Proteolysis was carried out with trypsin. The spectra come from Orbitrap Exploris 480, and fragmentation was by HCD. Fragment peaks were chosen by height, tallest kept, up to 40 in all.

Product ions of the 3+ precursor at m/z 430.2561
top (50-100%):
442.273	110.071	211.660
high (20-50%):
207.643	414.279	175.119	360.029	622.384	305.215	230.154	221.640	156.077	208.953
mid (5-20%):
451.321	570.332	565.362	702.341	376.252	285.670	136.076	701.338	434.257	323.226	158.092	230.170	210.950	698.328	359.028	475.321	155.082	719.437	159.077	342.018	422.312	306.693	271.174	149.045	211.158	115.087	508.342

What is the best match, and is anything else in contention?
(+304.21)-HQPGGGK(+304.21)
Confidence: 0.99
Lower-ranked matches: none close

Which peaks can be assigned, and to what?
m/z 110.071: H immonium
m/z 155.082: int. PG
m/z 221.640: b1²⁺
m/z 285.670: b2²⁺
m/z 305.215: whole tag
m/z 414.279: a1
m/z 442.273: b1
m/z 451.321: y1
m/z 508.342: y2
m/z 565.362: y3
m/z 570.332: b2
m/z 622.384: y4
m/z 719.437: y5

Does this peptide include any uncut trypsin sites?
It has none.

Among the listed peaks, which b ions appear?
b1 and b2.

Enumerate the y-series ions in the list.
y1, y2, y3, y4 and y5.

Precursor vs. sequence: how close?
Error -6.2 ppm vs. calculated m/z 430.2588.